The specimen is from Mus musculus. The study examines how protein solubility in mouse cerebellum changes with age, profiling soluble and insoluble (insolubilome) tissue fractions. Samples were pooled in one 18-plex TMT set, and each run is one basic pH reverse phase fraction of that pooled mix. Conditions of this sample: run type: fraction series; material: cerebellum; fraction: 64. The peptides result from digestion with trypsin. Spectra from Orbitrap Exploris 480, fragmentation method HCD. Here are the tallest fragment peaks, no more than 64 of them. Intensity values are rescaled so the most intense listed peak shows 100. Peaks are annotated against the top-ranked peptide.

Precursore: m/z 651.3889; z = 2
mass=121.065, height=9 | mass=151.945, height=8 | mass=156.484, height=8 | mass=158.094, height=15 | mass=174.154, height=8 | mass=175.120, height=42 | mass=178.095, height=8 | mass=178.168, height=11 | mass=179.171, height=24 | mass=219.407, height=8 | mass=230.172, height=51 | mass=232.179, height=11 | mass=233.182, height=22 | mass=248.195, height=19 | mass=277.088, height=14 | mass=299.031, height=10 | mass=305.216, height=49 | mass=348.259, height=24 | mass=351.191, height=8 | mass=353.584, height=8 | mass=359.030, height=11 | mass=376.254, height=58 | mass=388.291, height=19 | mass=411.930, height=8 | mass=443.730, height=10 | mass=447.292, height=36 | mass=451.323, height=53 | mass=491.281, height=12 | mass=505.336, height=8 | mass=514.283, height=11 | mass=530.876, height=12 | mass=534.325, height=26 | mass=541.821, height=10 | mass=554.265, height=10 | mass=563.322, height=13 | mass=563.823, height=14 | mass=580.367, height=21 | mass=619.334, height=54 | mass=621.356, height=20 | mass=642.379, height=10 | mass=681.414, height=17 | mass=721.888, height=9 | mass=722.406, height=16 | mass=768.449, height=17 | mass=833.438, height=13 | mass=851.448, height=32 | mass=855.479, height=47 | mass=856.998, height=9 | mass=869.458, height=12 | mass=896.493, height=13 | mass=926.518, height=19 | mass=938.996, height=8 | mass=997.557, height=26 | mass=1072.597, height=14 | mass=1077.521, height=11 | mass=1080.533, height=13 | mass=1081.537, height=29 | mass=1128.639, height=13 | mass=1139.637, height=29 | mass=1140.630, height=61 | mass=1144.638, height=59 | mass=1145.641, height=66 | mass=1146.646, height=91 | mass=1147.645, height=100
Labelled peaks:
y1 +K(+304.21)	451.323
y2 +E	580.367
y3 +T	681.414
y4 +S	768.449
y5 +S	855.479
y6 +A	926.518
b1 +(+304.21)-A	376.254
b2 +A	447.292
b3 +S	534.325
b4 +S	621.356
b5 +T	722.406
b6 +E	851.448
b6-H2O	833.438
a1	348.259
prec-H2O²⁺	642.379
tag ion	305.216
Rank 1: (+304.21)-AASSTEK(+304.21), 99%
PTMs: a TMTpro tag on the N-terminus and a TMTpro tag on K7; Error: +11.4 ppm; Backbone bonds with an ion: 6 of 6; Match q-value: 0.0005; From protein: Beta-secretase 1 (Bace1, P56818); Neutral mass: 1300.763 Da; Stretches of unproven order: none